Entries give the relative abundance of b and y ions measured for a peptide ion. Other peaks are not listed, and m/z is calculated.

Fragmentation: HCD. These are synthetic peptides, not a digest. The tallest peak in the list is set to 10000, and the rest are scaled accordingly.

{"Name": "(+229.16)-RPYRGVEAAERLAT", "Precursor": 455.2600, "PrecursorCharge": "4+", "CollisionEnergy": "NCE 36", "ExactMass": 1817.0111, "masses": [120.066, 191.103, 193.639, 268.168, 287.175, 320.198, 323.697, 363.212, 386.271, 386.891, 401.748, 410.570, 453.584, 460.288, 479.793, 505.618, 543.312, 544.314, 566.992, 579.833, 589.330, 615.351, 660.367, 679.873, 716.881, 731.405, 860.447, 959.516, 1016.537], "heights": [5000, 1087, 5000, 1522, 1087, 652, 217, 10000, 870, 2391, 435, 3479, 5435, 2610, 435, 2827, 870, 2610, 1305, 1740, 4348, 1740, 5000, 3044, 2827, 5000, 652, 217, 435], "ion": ["y1", "y2", "b1^2", "b4^3", "b5^3", "b6^3", "b3^2", "b7^3", "b1", "b8^3", "b4^2", "b9^3", "b10^3", "y4", "b6^2", "b11^3", "b12^3", "b7^2", "b13^3", "b8^2", "y5", "b9^2", "y6", "b10^2", "y13^2", "y7", "y8", "y9", "y10"]}

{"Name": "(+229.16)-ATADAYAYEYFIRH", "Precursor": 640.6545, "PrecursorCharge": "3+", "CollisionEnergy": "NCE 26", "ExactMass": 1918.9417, "masses": [156.077, 286.669, 301.207, 312.178, 368.200, 402.255, 425.262, 432.722, 473.292, 514.253, 549.772, 572.330, 588.319, 631.304, 659.356, 666.822, 735.394, 822.419, 864.436, 882.943, 893.457, 1027.500, 1056.520, 1098.537, 1185.562, 1261.600], "heights": [2900, 300, 100, 1801, 1400, 100, 2100, 900, 200, 3101, 1700, 3701, 2500, 500, 10000, 300, 5498, 3899, 3601, 2700, 6099, 2800, 500, 1300, 700, 100], "ion": ["y1", "y4^2", "b1", "y2", "y5^2", "b2", "y3", "y6^2", "b3", "y7^2", "y8^2", "y4", "b4", "y9^2", "b5", "y10^2", "y5", "b6", "y6", "b13^2", "b7", "y7", "b8", "y8", "b9", "y9"]}

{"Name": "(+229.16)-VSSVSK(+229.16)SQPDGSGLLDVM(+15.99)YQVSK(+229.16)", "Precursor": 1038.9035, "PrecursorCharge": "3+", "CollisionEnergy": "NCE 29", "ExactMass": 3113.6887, "masses": [329.239, 376.276, 416.271, 463.308, 503.303, 523.834, 562.376, 567.350, 602.371, 631.379, 689.403, 690.435, 737.419, 765.930, 809.446, 837.957, 853.498, 894.499, 927.479, 951.041, 1000.534, 1008.554, 1058.089, 1099.602, 1131.606, 1213.138, 1214.629, 1261.752, 1326.701, 1327.713, 1393.736, 1473.831, 1641.872, 1853.952], "heights": [2174, 4131, 435, 3696, 435, 1087, 2391, 870, 870, 5220, 652, 1957, 10000, 652, 1305, 1522, 2391, 3262, 652, 2827, 1087, 7393, 2174, 2174, 652, 652, 1305, 2610, 652, 652, 870, 870, 1305, 435], "ion": ["b1", "y1", "b2", "y2", "b3", "b6^2", "y3", "b7^2", "b4", "b8^2", "b5", "y4", "b10^2", "b11^2", "b12^2", "b13^2", "y5", "b14^2", "y15^2", "b15^2", "y6", "b16^2", "b17^2", "y7", "b18^2", "b19^2", "y8", "b8", "b21^2", "y9", "y22^2", "b10", "y13", "y15"]}

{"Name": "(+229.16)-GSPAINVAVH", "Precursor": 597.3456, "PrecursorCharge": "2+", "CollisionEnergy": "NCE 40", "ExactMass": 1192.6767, "masses": [156.077, 255.145, 287.192, 326.182, 374.224, 539.294, 542.314, 655.398, 769.441, 868.509, 939.546, 1038.615], "heights": [10000, 1899, 900, 600, 1600, 300, 6602, 3501, 6802, 2000, 1801, 300], "ion": ["y1", "y2", "b1", "y3", "b2", "y5", "b4", "b5", "b6", "b7", "b8", "b9"]}

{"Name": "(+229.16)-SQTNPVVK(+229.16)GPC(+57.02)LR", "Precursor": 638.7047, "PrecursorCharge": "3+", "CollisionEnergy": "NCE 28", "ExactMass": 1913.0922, "masses": [175.119, 288.203, 317.202, 445.261, 480.287, 529.821, 545.286, 546.308, 602.308, 627.881, 656.903, 660.351, 684.903, 685.414, 735.427, 799.456, 813.956, 870.498, 959.566, 1058.634], "heights": [4700, 900, 1400, 1300, 1200, 1400, 1300, 1500, 3899, 7002, 10000, 8398, 1200, 4399, 900, 1200, 1300, 2500, 1500, 1100], "ion": ["y1", "y2", "b1", "b2", "y6^2", "y7^2", "y4", "b3", "y5", "y9^2", "b8^2", "b4", "y10^2", "b9^2", "y11^2", "y12^2", "b11^2", "b12^2", "y6", "y7"]}

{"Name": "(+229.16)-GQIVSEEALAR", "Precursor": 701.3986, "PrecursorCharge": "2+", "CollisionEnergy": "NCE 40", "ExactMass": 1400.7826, "masses": [175.119, 246.156, 287.192, 359.240, 415.250, 430.277, 528.334, 559.320, 627.403, 688.362, 714.435, 775.394, 843.477, 874.463, 972.520, 987.547, 1043.557, 1115.605, 1156.641], "heights": [10000, 1500, 2800, 1000, 8501, 5098, 6802, 3101, 6299, 800, 2400, 2400, 3301, 2300, 4299, 2000, 3201, 500, 600], "ion": ["y1", "y2", "b1", "y3", "b2", "y4", "b3", "y5", "b4", "y6", "b5", "y7", "b6", "y8", "b7", "y9", "b8", "y10", "b9"]}